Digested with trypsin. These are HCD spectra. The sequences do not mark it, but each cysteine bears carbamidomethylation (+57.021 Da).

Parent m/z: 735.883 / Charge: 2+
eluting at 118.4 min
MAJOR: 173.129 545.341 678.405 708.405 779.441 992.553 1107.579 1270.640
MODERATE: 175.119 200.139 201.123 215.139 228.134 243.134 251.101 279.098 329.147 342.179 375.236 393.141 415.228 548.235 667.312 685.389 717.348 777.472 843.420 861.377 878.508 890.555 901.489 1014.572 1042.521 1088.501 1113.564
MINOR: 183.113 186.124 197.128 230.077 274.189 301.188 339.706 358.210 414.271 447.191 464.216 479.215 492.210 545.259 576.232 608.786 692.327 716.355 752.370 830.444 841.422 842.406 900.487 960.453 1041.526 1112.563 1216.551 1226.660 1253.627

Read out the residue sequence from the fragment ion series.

Precursor m/z = 735.883, charge = 2+, neutral mass = 1469.751 Da.

From a start of water plus a proton (19.018), the y ions read from the C-terminal end:
y1 175.119: +156.101 = R
y2 274.189: +99.070 = V
y3 375.236: +101.047 = T
y5 545.341: +170.105 = possibly A + V, or G + L/I (order not shown)
y6 708.405: +163.064 = Y
y7 779.441: +71.036 = A
y8 878.508: +99.067 = V
y9 992.553: +114.045 = N
y10 1107.579: +115.026 = D
y11 1270.640: +163.061 = Y
MH+ - last y ion: 200.12 = possibly L/I + S, or T + V (order not shown)

b series, read from the N-terminus, beginning at a proton (1.007):
b2 201.123: +200.116 = possibly L/I + S, or T + V (order not shown)
b4 479.215: +278.092 = possibly D + Y, or F + M, or M + M(+15.99) (order not shown)
b6 692.327: +213.112 = possibly G + R, or N + V (order not shown)

From these steps alone: [200.116 Da]YDNVAY[170.105 Da]TVR.

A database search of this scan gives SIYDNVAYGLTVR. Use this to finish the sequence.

Gap 200.116 -> SI (200.116)
Gap 170.105 -> GL (170.106)
Total: 1469.751 Da calculated, 1469.751 Da from the precursor.

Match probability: 0.99
Ions assigned:
175.119 → y1
274.189 → y2
375.236 → y3
545.341 → y5
708.405 → y6
779.441 → y7
878.508 → y8
992.553 → y9
1107.579 → y10
1270.640 → y11
201.123 → b2
479.215 → b4
692.327 → b6
358.210 → y3-NH3
1253.627 → y11-NH3
183.113 → b2-H2O
576.232 → b5-NH3
173.129 → a2
197.128 → internal LT-H2O
215.139 → internal LT
230.077 → internal DN
251.101 → internal YD-CO
279.098 → internal YD
329.147 → internal DNV
393.141 → internal YDN
492.210 → internal YDNV